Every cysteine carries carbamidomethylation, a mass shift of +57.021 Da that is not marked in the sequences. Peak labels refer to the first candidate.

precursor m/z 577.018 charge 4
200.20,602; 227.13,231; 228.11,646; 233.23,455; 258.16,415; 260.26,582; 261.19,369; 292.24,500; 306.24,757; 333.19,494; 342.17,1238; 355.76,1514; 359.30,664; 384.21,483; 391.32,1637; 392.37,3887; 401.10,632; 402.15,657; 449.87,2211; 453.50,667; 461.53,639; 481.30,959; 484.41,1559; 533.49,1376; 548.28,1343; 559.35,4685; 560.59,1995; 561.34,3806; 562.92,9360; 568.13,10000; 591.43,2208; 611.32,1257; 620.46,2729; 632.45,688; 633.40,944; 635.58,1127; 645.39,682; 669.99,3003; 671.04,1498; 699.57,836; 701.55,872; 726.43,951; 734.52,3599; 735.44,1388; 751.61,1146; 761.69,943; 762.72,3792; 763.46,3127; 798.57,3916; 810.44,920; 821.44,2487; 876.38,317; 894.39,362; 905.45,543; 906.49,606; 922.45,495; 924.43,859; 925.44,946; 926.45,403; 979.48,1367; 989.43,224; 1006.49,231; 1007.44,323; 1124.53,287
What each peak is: 392.37 = y6++, 449.87 = y7++ +D, 1124.53 = y9 +PE, 562.92 = y9++, 620.46 = y10++ +D, 669.99 = y11++ +V, 762.72 = y12++ +W, 798.57 = y13++ +A, 306.24 = b4++, 355.76 = b5++ +V, 391.32 = b6++ +A, 484.41 = b7++ +W, 591.43 = b9++ +VD, 761.69 = b12++ +PED, 810.44 = b13++ +P
What it could be:
* [Acetyl]-HM[Oxidation]FHVAWVDPEDPYKGYR, moderate
Measured neutral mass: 2304.043 Da

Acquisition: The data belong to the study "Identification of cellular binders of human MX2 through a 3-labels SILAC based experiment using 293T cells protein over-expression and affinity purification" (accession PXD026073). This sample is of Homo sapiens origin. Recorded for this sample: strain: 293T; material: cell lysate; extract: streptavidin affinity purification. Protein cleavage by trypsin. What were the spectra measured on? LTQ Orbitrap Velos. Fragment tolerance: 0.5 m/z.